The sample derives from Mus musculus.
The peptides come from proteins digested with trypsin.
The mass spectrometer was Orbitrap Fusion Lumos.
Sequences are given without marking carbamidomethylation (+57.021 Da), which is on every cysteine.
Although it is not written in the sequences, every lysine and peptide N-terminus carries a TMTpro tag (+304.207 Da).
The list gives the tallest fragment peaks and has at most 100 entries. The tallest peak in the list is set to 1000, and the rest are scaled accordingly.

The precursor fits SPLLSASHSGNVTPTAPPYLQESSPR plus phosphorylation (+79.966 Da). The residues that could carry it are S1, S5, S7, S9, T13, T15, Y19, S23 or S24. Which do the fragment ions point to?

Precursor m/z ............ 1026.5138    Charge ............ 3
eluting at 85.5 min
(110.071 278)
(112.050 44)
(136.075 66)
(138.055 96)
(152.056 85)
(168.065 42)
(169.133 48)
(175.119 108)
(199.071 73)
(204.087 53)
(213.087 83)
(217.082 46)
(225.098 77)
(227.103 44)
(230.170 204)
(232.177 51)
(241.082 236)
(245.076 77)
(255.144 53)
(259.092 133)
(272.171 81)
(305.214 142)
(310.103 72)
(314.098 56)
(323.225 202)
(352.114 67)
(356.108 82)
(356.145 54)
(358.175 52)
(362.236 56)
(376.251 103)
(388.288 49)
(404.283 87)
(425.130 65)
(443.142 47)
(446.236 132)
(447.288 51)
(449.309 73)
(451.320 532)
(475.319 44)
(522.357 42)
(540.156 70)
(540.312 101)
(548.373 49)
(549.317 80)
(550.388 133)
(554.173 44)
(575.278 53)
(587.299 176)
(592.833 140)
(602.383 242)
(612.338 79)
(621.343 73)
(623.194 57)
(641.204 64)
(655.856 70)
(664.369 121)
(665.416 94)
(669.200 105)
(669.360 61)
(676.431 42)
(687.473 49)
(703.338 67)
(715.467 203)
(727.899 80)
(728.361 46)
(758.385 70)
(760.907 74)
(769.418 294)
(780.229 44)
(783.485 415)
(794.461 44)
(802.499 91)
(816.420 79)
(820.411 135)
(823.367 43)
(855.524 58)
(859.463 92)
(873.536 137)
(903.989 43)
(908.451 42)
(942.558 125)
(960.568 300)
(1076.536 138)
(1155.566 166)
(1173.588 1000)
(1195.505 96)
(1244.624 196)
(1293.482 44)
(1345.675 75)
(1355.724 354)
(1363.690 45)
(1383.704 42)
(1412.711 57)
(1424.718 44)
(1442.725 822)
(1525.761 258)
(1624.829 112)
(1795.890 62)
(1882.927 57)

The modification is placed on T13, which gives SPLLSASHSGNVT[Phospho]PTAPPYLQESSPR. Supporting ion data: y12 at 1345.675 and y13 at 1442.725. Fit: T13, not T15. T13, not S9, is consistent with b9^2 at 592.833, b12^2 at 727.899 and b11 at 1355.724. T13, not S7, is consistent with b9^2 at 592.833, b7 at 960.568 and b11 at 1355.724.

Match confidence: 0.99
Labelled peaks: 110.071 -> Imm-H; 136.075 -> Imm-Y; 175.119 -> y1; 199.071 -> int(ES-H2O); 217.082 -> int(ES); 225.098 -> int(SH); 255.144 -> y2-NH3; 272.171 -> y2; 305.214 -> tag ion; 358.175 -> int(PPY); 446.236 -> y4; 540.312 -> b8-H2O^2; 549.317 -> b8^2; 575.278 -> y5; 587.299 -> y10^2; 592.833 -> b9^2; 602.383 -> b3; 612.338 -> b10-H2O^2; 621.343 -> b10^2; 669.360 -> b11-H2O^2; 687.473 -> a4; 703.338 -> y6; 715.467 -> b4; 727.899 -> b12^2; 728.361 -> int(PPYLQE); 769.418 -> b13-H3PO4^2; 802.499 -> b5; 816.420 -> y7; 855.524 -> b6-H2O; 873.536 -> b6; 903.989 -> b16-H3PO4^2; 908.451 -> b15-H2O^2; 942.558 -> b7-H2O; 960.568 -> b7; 1076.536 -> y9; 1173.588 -> y10; 1244.624 -> y11; 1345.675 -> y12; 1355.724 -> b11; 1424.718 -> y13-H2O; 1442.725 -> y13; 1525.761 -> y14-H3PO4; 1624.829 -> y15-H3PO4; 1795.890 -> y17-H3PO4; 1882.927 -> y18-H3PO4